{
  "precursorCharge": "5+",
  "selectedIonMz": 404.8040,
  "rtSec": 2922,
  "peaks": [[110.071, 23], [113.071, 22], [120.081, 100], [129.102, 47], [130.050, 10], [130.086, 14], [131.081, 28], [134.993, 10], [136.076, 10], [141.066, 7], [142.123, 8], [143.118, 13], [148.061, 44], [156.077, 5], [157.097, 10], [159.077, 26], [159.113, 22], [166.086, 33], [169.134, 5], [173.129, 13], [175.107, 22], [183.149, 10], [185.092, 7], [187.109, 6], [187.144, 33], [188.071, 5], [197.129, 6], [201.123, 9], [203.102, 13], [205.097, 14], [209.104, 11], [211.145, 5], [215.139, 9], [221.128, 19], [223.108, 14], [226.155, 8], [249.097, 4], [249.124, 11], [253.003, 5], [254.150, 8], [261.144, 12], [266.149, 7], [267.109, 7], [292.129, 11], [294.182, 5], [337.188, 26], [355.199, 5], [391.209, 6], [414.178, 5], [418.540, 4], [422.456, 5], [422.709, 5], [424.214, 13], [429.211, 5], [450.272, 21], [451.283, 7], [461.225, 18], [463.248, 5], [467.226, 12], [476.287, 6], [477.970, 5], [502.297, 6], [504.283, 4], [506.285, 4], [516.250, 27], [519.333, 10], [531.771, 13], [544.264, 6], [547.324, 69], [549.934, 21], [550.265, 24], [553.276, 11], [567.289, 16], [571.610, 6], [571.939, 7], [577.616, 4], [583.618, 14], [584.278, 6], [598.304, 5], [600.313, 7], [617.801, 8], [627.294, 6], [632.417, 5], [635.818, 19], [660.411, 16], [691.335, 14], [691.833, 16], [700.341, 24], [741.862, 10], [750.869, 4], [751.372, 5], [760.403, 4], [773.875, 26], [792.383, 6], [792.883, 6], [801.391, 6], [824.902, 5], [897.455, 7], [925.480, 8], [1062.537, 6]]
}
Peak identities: 166.09 y1 +F | 294.18 y2 +K | 925.48 y7 | 463.25 y7 2+ | 1062.54 y8 +H | 531.77 y8 2+ | 567.29 y9 2+ +A | 635.82 y10 2+ +H | 424.21 y10 3+ | 700.34 y11 2+ +E | 467.23 y11 3+ | 773.88 y12 2+ +F | 516.25 y12 3+ | 549.93 y13 3+ +T | 583.62 y14 3+ +T | 159.08 b2 +GT | 691.34 y11-H2O 2+ | 691.83 y11-NH3 2+ | 141.07 b2-H2O | 254.15 b3-H2O | 355.20 b4-H2O | 131.08 a2 | 414.18 int(FEH) | 110.07 imm H | 120.08 imm F | 550.27 y13 3+ isotope
Peptide call: GTITTFEHAHNMRVMKF - 99%
Modified residues: none
Chemical formula: C89H138N26O24S2
Calculated monoisotopic mass: 2018.9819 Da
Mass error: +0.9 ppm
Bond coverage: 11 of 16
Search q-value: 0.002
Protein: Elongation factor 2 (EEF2, P13639)
Organism: Homo sapiens
Stretches of unproven order: G1-T2, N11-M15

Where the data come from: Species listed for the study: Escherichia coli and Homo sapiens. Sample details: strain: A549; material: cells. The peptides were not produced by a protease digestion step. Note that the data were acquired on Orbitrap Exploris 480 with HCD fragmentation.